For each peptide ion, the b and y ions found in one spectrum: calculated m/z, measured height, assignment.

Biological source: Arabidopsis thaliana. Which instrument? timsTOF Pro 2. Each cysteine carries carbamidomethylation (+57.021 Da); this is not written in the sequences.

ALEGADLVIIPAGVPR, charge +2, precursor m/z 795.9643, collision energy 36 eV
371.240 (56) y3
499.299 (32) y5
557.257 (16) b6
596.352 (69) y6
670.341 (63) b7
709.436 (100) y7
769.409 (69) b8
822.520 (86) y8
882.493 (47) b9
921.588 (100) y9
995.577 (66) b10
1034.672 (34) y10
1149.699 (35) y11

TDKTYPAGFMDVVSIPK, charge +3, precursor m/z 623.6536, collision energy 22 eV
491.237 (37) b9²⁺
518.281 (66) y9²⁺
543.350 (52) y5
609.288 (45) b5
614.271 (92) b11²⁺
630.836 (77) y12²⁺
642.419 (45) y6
663.805 (100) b12²⁺
756.856 (38) b14²⁺
757.445 (17) y7
777.378 (66) b7
813.398 (43) b15²⁺
834.399 (53) b8
888.486 (31) y8
981.468 (28) b9

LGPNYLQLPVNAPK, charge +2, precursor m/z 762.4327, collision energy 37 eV
244.166 (43) y2
315.203 (48) y3
429.246 (71) y4
545.272 (44) b5
625.367 (52) y6
658.356 (39) b6
738.451 (45) y7
786.414 (16) b7
866.509 (72) y8
899.499 (100) b8
979.594 (34) y9
1142.657 (28) y10
1256.700 (44) y11

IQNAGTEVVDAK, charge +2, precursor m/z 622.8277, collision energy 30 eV
242.150 (52) b2
356.193 (17) b3
427.230 (67) b4
432.245 (77) y4
531.314 (35) y5
660.356 (44) y6
761.404 (36) y7
813.410 (33) b8
818.425 (100) y8
889.463 (43) y9
1003.505 (28) y10
1131.564 (86) y11

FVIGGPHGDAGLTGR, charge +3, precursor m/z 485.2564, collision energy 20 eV
247.144 (24) b2
360.228 (27) b3
442.223 (19) y9²⁺
519.260 (32) y11²⁺
547.771 (18) y12²⁺
604.313 (100) y13²⁺
653.847 (17) y14²⁺
746.379 (26) y8
883.438 (18) y9
1094.534 (23) y12

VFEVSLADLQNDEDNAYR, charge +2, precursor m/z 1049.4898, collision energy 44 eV
338.182 (72) y2
376.187 (100) b3
409.219 (68) y3
475.255 (28) b4
523.262 (69) y4
562.287 (87) b5
638.289 (27) y5
675.371 (16) b6
746.408 (39) b7
767.332 (23) y6
861.435 (53) b8
996.402 (56) y8
1102.578 (29) b10
1124.460 (28) y9
1237.544 (19) y10
1352.571 (14) y11
1423.608 (23) y12
1623.724 (23) y14
1689.760 (32) b15